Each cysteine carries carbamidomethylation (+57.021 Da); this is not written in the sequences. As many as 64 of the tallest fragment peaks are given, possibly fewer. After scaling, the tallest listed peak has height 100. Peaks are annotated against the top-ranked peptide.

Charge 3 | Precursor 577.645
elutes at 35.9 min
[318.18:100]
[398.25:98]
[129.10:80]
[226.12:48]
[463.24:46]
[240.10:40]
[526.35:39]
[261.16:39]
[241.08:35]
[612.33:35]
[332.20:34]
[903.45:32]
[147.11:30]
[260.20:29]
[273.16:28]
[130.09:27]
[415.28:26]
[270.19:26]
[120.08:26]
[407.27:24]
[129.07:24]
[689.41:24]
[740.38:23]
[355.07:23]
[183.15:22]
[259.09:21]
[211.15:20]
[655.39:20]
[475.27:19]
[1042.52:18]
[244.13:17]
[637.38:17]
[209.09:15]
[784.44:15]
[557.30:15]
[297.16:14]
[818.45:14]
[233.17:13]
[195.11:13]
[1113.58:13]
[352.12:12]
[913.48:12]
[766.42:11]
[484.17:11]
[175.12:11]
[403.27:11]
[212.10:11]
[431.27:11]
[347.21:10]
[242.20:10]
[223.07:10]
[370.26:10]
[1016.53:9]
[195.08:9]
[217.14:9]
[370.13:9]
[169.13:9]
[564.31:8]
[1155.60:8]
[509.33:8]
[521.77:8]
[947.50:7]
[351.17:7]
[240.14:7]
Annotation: 129.10 -> y1-H2O+ | 130.09 -> y1-NH3+ | 147.11 -> y1+ | 242.20 -> a2+ | 244.13 -> y2-NH3+ | 261.16 -> y2+ | 270.19 -> b2+ | 332.20 -> y3+ | 370.26 -> a3+ | 398.25 -> b3+ | 463.24 -> y4+ | 521.77 -> b8++ | 526.35 -> b4+ | 637.38 -> b5-H2O+ | 655.39 -> b5+ | 689.41 -> y6+ | 766.42 -> b6-H2O+ | 784.44 -> b6+ | 818.45 -> y7+ | 913.48 -> b7+ | 947.50 -> y8+ | 1042.52 -> b8+
Peptide: RIQKEEEEILMANK
Estimated confidence: very strong
Formula: C73H127N21O25S
Calculated monoisotopic mass: 1729.9033 Da
Bonds covered: 11 of 13
Protein match: Angiomotin (AMOT, Q4VCS5)
Taxon: Homo sapiens
Precursor neutral mass: 1729.913 Da
Further peaks fit a co-eluting peptide: EQEDLPLYQHQATR, charge 3, m/z 576.62; its peaks: 175.12 -> y1+ | 347.21 -> y3+ | 475.27 -> y4+ | 612.33 -> y5+ | 740.38 -> y6+ | 903.45 -> y7+ | 1016.53 -> y8+ | 1113.58 -> y9+

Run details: Derived from Homo sapiens. Precursor fragmentation: HCD.